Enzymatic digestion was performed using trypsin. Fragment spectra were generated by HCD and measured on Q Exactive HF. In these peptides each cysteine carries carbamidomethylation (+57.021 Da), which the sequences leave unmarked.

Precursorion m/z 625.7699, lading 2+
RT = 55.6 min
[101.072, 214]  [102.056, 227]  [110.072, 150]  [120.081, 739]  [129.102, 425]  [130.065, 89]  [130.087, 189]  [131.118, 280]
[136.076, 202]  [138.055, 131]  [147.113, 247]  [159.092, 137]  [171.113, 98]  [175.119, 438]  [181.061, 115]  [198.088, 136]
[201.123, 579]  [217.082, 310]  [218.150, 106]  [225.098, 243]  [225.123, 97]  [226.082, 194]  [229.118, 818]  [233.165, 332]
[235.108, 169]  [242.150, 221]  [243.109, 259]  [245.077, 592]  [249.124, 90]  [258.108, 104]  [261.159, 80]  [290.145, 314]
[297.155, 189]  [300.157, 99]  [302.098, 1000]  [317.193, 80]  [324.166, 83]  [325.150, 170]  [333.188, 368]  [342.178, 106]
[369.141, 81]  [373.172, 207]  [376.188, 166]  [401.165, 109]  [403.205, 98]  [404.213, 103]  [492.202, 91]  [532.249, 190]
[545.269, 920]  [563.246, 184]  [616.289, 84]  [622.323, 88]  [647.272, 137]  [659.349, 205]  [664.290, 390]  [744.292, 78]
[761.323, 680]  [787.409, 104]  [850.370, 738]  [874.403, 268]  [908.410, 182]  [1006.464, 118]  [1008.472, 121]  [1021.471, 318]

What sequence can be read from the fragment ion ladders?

A neutral mass of 1249.525 Da follows from the precursor at m/z 625.7699 with charge 2+.

y series, C-terminal end first, starting from the mass of water plus a proton (19.018):
y1 175.119: +156.101 = R
y2 290.145: +115.026 = D
y4 492.202: +202.057 = a gap (could be D + S, in either order)
y5 563.246: +71.044 = A
y6 664.290: +101.044 = T
y7 850.370: +186.080 = W
y(n) 1006.464: +156.094 = a gap (could be R, or G + V, in either order)
What remains between the final y ion and the whole peptide (MH+)? 244.07 = a gap (could be D + E, or M(+15.99) + P, in either order)

Stepping through the b ions from the N-terminus, beginning from a proton (1.007):
b2 245.077: +244.070 = a gap (could be D + E, or M(+15.99) + P, in either order)
b3 302.098: +57.021 = G
b4 401.165: +99.067 = V

So far the sequence reads [gap 244.070]GVWTA[gap 202.057]DR, with masses in place of the unread parts.

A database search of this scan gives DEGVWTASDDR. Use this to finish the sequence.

The gap of 244.070 is DE, calculated 244.070.
The gap of 202.057 is SD, calculated 202.059.
Its calculated mass is 1249.521 Da, and the precursor gives 1249.525.

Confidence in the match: 0.99
What each peak is: 175.119 is y1, 290.145 is y2, 492.202 is y4, 563.246 is y5, 664.290 is y6, 850.370 is y7, 1006.464 is y9, 245.077 is b2, 302.098 is b3, 401.165 is b4, 647.272 is y6-NH3, 217.082 is a2, 373.172 is a4, 102.056 is Imm-E, 159.092 is Imm-W
Probable second peptide in the scan: QNVFTDPDTGR, charge 2, m/z 625.30; its peaks: 243.109 is b2, 333.188 is y3, 342.178 is b3, 545.269 is y5, 908.410 is y8